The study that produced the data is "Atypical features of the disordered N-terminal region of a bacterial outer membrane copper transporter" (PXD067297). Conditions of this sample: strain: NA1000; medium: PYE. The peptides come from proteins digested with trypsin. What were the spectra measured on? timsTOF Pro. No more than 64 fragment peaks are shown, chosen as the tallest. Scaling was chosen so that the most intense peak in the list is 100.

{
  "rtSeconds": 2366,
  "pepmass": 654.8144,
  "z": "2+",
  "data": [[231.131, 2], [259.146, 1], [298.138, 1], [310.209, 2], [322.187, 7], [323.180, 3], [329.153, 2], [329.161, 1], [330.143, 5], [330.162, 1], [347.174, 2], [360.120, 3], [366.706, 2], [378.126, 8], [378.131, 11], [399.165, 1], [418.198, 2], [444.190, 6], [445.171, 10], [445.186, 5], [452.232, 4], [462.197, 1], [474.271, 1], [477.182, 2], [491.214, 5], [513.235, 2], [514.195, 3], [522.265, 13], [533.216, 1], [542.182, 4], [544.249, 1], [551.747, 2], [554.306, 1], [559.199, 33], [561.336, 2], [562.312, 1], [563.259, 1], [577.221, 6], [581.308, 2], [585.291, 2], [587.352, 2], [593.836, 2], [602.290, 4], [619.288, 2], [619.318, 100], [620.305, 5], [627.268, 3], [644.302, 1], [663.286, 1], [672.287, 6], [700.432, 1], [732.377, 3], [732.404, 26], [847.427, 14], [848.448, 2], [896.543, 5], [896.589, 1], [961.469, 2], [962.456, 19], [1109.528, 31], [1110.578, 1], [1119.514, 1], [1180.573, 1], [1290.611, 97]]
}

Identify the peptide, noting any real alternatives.
QAFDDLPAEFR
Probability: 99%

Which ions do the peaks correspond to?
[(298.138, "int. PAE"), (322.187, "y2"), (329.161, "b3-H2O"), (330.143, "b3-NH3"), (347.174, "b3"), (366.706, "y6^2"), (378.131, "int. FDD"), (444.190, "b4-H2O"), (445.171, "b4-NH3"), (462.197, "b4"), (491.214, "int. FDDL"), (522.265, "y4"), (577.221, "b5"), (602.290, "y5-NH3"), (619.318, "y5"), (732.404, "y6"), (847.427, "y7"), (962.456, "y8"), (1109.528, "y9"), (1180.573, "y10")]

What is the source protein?
Acetylglutamate kinase (CCNA_03597, A0A0H3CCM0), residues 20 to 30.